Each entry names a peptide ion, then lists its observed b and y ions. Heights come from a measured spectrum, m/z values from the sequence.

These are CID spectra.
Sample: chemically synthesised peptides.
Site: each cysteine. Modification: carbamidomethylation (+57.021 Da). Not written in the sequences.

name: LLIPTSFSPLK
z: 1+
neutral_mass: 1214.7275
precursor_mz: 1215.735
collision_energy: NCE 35
mz_values: [357.250,444.282,591.350,678.382,772.460,779.430,859.492,876.483,956.545,989.567,1069.629,1102.651]
intensity_values: [6,11,8,10,2,3,8,100,4,18,6,2]
assignment: ["y3","y4","y5","y6","b7","y7","b8","y8","b9","y9","b10","y10"]

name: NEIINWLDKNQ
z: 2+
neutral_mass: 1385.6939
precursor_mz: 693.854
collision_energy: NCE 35
mz_values: [244.093,261.119,357.177,389.214,402.206,470.261,504.241,515.769,563.798,572.311,584.304,617.325,620.820,636.833,770.383,803.405,883.467,917.448,998.494,1030.532,1126.589,1143.616,1240.632]
intensity_values: [15,7,33,11,3,20,8,3,20,15,10,13,100,7,5,7,8,15,15,10,16,3,46]
assignment: ["b2","y2","b3","y3","y6++","b4","y4","y8++","b9++","y9++","b5","y5","b10++","y10++","b6","y6","b7","y7","b8","y8","b9","y9","b10"]

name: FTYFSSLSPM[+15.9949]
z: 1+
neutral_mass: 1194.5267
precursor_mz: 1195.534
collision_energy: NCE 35
mz_values: [350.138,412.187,463.222,550.254,637.286,646.287,733.319,784.355,846.403,933.435,947.418,1030.488]
intensity_values: [7,1,11,4,11,9,7,40,24,100,4,3]
assignment: ["y3","b3","y4","y5","y6","b5","b6","y7","b7","b8","y8","b9"]

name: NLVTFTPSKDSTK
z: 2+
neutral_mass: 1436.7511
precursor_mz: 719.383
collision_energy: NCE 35
mz_values: [228.134,248.160,327.203,335.193,428.250,432.227,450.219,505.761,556.285,575.319,578.314,605.819,662.361,665.346,676.366,762.399,863.447,1010.515,1103.573,1111.563,1190.605,1210.631,1291.653]
intensity_values: [8,1,25,10,7,3,4,3,20,3,9,74,6,3,8,66,53,45,15,100,3,25,5]
assignment: ["b2","y2","b3","y3","b4","y8++","y4","y9++","y10++","b5","y5","y11++","y12++","y6","b6","y7","y8","y9","b10","y10","b11","y11","b12"]

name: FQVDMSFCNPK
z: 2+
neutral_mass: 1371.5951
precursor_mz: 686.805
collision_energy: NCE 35
mz_values: [244.166,276.134,358.208,375.203,376.673,490.230,518.239,549.241,613.271,621.270,665.308,708.302,752.340,883.380,998.407,1015.401,1097.475,1129.444,1226.497]
intensity_values: [6,34,9,12,4,2,6,4,5,5,14,2,19,10,76,3,100,6,1]
assignment: ["y2","b2","y3","b3","y6++","b4","y4","y9++","y10++","b5","y5","b6","y6","y7","y8","b8","y9","b9","b10"]

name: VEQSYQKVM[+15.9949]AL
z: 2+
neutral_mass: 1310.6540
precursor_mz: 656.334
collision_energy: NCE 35
mz_values: [203.139,229.118,350.174,357.177,432.217,434.733,444.209,449.243,478.250,481.751,542.279,555.268,577.338,590.787,606.800,607.272,705.396,735.331,863.426,868.460,955.492,962.494,1083.550,1109.530,1180.567]
intensity_values: [9,11,37,15,6,2,13,13,4,8,71,79,69,100,3,35,54,33,15,28,43,68,11,34,1]
assignment: ["y2","b2","y3","b3","b7++","y7++","b4","y4","y8++","b8++","y9++","b9++","y5","b10++","y10++","b5","y6","b6","b7","y7","y8","b8","y9","b9","b10"]

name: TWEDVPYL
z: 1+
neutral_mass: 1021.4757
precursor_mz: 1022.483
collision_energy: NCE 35
mz_values: [288.134,392.218,417.177,491.286,532.204,606.313,631.272,728.325,735.356,891.388]
intensity_values: [2,30,5,3,12,2,100,4,3,15]
assignment: ["b2","y3","b3","y4","b4","y5","b5","b6","y6","b7"]

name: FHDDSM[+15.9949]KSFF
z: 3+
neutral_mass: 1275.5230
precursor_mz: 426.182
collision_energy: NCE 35
mz_values: [166.086,285.135,301.614,313.155,338.162,375.132,381.678,400.187,439.192,482.695,515.188,528.282,556.229,565.235,602.221,675.317,749.256]
intensity_values: [26,1,2,3,6,6,19,2,2,5,9,12,100,1,3,2,2]
assignment: ["y1","b2","b5++","y2","y5++","b6++","y6++","y3","y7++","b8++","b4","y4","b9++","y9++","b5","y5","b6"]

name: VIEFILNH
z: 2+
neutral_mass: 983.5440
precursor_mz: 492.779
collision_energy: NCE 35
mz_values: [156.077,213.160,270.120,342.202,383.204,386.703,443.245,602.355,643.356,715.439,772.399,829.482,885.483]
intensity_values: [22,37,11,16,25,8,5,16,30,11,100,15,2]
assignment: ["y1","b2","y2","b3","y3","y6++","y7++","b5","y5","b6","y6","b7","y7"]

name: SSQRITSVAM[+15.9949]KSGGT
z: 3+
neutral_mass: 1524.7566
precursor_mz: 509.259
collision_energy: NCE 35
mz_values: [175.071,177.087,230.119,286.661,298.639,303.130,321.140,334.158,337.185,380.701,383.692,427.208,430.235,449.235,459.231,465.754,477.732,534.274,539.271,572.315,596.271,603.319,612.324,646.835,667.308,673.363,675.346,676.354,703.856,719.870,760.395,766.376,853.408,859.463,930.500,954.456,1077.536]
intensity_values: [3,1,1,3,3,8,3,37,16,11,18,15,37,31,7,48,24,3,12,8,57,16,13,13,100,16,19,28,13,3,16,7,12,23,2,2,2]
assignment: ["b2","y2","b4++","b5++","y6++","b3","y4","y7++","b6++","b7++","y8++","y9++","b8++","y5","b4","b9++","y10++","y11++","b10++","b5","y6","b11++","y12++","b12++","y7","b6","b13++","y13++","b14++","y14++","b7","y8","y9","b8","b9","y10","b10"]

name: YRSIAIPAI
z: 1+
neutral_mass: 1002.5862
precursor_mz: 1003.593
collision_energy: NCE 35
mz_values: [300.192,320.172,407.204,413.276,520.288,591.325,704.409,801.462,840.530,872.499]
intensity_values: [5,12,12,4,9,59,100,5,4,44]
assignment: ["y3","b2","b3","y4","b4","b5","b6","b7","y8","b8"]

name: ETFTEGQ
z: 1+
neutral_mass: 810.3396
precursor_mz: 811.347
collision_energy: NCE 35
mz_values: [231.098,333.140,378.166,434.188,479.214,581.257,608.256,665.278,682.304]
intensity_values: [3,13,10,49,24,63,100,60,8]
assignment: ["b2","y3","b3","y4","b4","y5","b5","b6","y6"]